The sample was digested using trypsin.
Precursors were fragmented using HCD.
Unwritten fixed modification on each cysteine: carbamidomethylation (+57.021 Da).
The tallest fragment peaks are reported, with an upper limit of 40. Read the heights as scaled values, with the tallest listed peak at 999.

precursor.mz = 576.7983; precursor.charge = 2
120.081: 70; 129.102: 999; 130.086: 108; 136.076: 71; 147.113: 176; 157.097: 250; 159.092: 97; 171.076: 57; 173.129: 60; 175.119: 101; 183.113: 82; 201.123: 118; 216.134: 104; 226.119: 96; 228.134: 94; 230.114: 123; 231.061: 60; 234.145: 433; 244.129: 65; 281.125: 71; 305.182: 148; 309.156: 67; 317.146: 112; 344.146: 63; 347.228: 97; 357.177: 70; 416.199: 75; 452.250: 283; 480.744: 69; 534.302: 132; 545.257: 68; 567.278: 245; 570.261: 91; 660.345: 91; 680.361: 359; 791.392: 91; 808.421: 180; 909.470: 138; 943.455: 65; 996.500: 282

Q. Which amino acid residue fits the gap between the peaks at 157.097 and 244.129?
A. A difference of 87.032 is observed; it matches serine (S), residue mass 87.032.

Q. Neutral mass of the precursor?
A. Take the m/z, subtract 1.00728, multiply what remains by 2, and you get 1151.582 Da.

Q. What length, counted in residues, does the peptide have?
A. Its length is 10 residues.

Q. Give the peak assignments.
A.
| m/z | ion |
|---|---|
| 147.113 | y1 |
| 234.145 | y2 |
| 305.182 | y3 |
| 452.250 | y4 |
| 567.278 | y5 |
| 680.361 | y6 |
| 808.421 | y7 |
| 909.470 | y8 |
| 996.500 | y9 |
| 157.097 | b1 |
| 244.129 | b2 |
| 130.086 | y1-NH3 |
| 791.392 | y7-NH3 |
| 226.119 | b2-H2O |
| 129.102 | a1 |
| 216.134 | a2 |
| 230.114 | TQ internal |
| 317.146 | STQ internal |
| 357.177 | QLD internal |
| 120.081 | immonium F |

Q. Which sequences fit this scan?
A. (carb)-ISTQLDFASK
Posterior probability: 0.99
Other contenders: none

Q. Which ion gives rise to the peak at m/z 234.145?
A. The annotation at m/z 234.145 is y2, which stands for the last 2 residues (SK), charge 1+.

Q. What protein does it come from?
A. Nucleoprotein TPR (TPR, P12270), residues 714 to 723.

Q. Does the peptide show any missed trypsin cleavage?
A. The peptide contains none.